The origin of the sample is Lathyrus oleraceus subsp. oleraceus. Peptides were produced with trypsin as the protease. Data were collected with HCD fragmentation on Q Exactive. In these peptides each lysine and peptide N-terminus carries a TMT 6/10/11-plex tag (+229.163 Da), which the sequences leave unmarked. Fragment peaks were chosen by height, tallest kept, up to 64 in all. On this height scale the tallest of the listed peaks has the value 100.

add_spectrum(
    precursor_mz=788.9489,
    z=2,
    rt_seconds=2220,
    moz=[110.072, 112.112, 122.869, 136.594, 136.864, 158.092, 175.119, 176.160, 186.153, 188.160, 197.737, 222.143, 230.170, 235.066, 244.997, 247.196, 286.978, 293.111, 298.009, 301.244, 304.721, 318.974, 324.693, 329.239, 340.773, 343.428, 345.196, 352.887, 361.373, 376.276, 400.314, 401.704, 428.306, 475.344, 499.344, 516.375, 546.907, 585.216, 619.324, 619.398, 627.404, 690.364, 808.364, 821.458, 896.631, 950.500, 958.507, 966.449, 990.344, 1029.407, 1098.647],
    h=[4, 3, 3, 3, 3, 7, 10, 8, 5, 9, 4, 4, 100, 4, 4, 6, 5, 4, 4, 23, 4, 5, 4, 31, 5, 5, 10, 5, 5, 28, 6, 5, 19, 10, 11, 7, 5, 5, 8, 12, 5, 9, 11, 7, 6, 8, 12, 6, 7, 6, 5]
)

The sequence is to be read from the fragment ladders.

The precursor at m/z 788.9489, charge 2+, has a neutral mass of 1575.883 Da.

y ions: C-terminus first, starting mass water plus a proton (19.018):
y1 376.276: +357.258 = K(+229.16)
y2 475.344: +99.068 = V
y4 619.398: +144.054 = possibly G + S (order not shown)
y6 821.458: +202.060 = possibly A + M, or C + V, or D + S (order not shown)
y7 950.500: +129.042 = E
Taking the last y ion from MH+ leaves 626.39 = an unassigned stretch

Stepping through the b ions from the N-terminus, beginning from a proton (1.007):
b1 329.239: +328.232 = V with the terminal +229.16
b2 428.306: +99.067 = V
b3 499.344: +71.038 = A
b4 627.404: +128.060 = Q
b? 958.507: +331.103 = an unassigned stretch

Partial sequence: VVAQE[202.060 Da][144.054 Da]VK.

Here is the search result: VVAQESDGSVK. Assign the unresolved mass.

202.060: SD, 202.059 by calculation
144.054: GS, 144.053 by calculation
Whole peptide: calculated 1575.887 Da, measured 1575.883.

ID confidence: almost certain
Peaks accounted for: 230.170 -> whole tag, 329.239 -> b1, 376.276 -> y1, 301.244 -> a1, 428.306 -> b2, 619.398 -> y4, 958.507 -> b7, 499.344 -> b3, 475.344 -> y2, 950.500 -> y7, 821.458 -> y6, 400.314 -> a2, 627.404 -> b4